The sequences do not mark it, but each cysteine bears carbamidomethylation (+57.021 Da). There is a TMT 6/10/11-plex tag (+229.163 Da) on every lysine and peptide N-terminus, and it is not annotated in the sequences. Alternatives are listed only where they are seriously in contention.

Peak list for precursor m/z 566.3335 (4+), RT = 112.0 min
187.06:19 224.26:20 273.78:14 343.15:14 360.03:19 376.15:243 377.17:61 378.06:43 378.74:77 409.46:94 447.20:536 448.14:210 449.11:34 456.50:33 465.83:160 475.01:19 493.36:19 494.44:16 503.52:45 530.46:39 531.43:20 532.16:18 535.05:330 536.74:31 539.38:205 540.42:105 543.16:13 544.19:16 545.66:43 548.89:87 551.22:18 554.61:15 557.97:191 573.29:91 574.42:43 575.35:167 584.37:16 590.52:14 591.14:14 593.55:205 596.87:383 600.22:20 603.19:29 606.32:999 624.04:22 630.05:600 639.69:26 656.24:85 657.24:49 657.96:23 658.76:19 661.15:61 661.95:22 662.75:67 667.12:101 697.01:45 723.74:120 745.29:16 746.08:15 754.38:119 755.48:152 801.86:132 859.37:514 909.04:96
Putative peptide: LLSLVDDEAFIRDVAK [0.99]
Cleavages seen: 11 of 15 | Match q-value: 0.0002 | From protein: Glycogen phosphorylase, brain form (Pygb, Q8CI94) | Protein positions: 522-537 | Observed mass: 2261.305 Da | Order not shown by the fragments: L1-L4, D7-E8
Explained peaks:
187.06 19 unknown
224.26 20 y(2)^2
273.78 14 unknown
343.15 14 unknown
360.03 19 unknown
376.15 243 y(1)
377.17 61 y(1) iso1
378.06 43 unknown
378.74 77 unknown
409.46 94 y(5)^2
447.20 536 y(2)
448.14 210 y(2) iso1
449.11 34 unknown
456.50 33 unknown
465.83 160 y(6)^2
475.01 19 unknown
493.36 19 unknown
494.44 16 unknown
503.52 45 unknown
530.46 39 unknown
531.43 20 unknown
532.16 18 unknown
535.05 330 unknown
536.74 31 unknown
539.38 205 y(7)^2
540.42 105 unknown
543.16 13 unknown
544.19 16 unknown
545.66 43 unknown
548.89 87 b(8)-H2O^2
551.22 18 unknown
554.61 15 unknown
557.97 191 b(8)^2
573.29 91 unknown
574.42 43 unknown
575.35 167 y(8)^2
584.37 16 unknown
590.52 14 unknown
591.14 14 unknown
593.55 205 b(9)^2
596.87 383 unknown
600.22 20 unknown
603.19 29 unknown
606.32 999 unknown
624.04 22 unknown
630.05 600 unknown
639.69 26 unknown
656.24 85 b(4)
657.24 49 unknown
657.96 23 b(10)-H2O^2
658.76 19 unknown
661.15 61 y(4)
661.95 22 unknown
662.75 67 unknown
667.12 101 b(10)^2
697.01 45 y(10)^2
723.74 120 b(11)^2
745.29 16 unknown
746.08 15 unknown
754.38 119 y(11)^2
755.48 152 b(5)
801.86 132 b(12)^2
859.37 514 b(13)^2
909.04 96 unknown

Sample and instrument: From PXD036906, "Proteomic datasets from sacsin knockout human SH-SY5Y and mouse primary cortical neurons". Taxonomy: Mus musculus. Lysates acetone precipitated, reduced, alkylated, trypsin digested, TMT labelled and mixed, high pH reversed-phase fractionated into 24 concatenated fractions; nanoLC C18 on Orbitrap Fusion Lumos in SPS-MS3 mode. Proteins were subjected to digestion with trypsin. Fragment ions were generated by CID. Fragment masses are of low resolution, good to about 0.5 m/z.